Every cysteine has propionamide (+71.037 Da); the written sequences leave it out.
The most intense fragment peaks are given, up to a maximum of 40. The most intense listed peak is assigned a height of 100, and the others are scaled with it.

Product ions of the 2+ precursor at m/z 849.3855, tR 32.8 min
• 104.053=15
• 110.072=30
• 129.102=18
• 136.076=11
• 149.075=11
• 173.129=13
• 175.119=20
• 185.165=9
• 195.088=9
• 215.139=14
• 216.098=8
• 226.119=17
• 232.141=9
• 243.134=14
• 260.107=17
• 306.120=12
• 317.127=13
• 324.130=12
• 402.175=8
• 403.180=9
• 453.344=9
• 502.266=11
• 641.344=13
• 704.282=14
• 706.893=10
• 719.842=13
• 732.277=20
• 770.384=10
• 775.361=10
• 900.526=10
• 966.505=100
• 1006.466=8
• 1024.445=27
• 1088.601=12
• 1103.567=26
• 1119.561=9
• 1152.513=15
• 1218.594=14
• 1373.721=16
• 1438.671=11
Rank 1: MQGYDHPVEFYVGR (90%)
Formula: C77H108N20O22S | Calculated mass: 1696.7668 Da | Share of listed intensity explained: 55% | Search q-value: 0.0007 | Precursor neutral mass: 1696.756 Da | Peptide ends: one end was not made by the enzyme
Assignments:
104.05  immonium M
110.07  immonium H
136.08  immonium Y
175.12  y1
232.14  y2
260.11  b2
317.13  b3
641.34  y5
704.28  a6
719.84  y12(2+)
732.28  b6
770.38  y6
775.36  y13-17(2+)
966.51  y8
1103.57  y9
1218.59  y10
1438.67  y12

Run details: The protease here was trypsin. Tandem mass spectra were obtained on Q Exactive.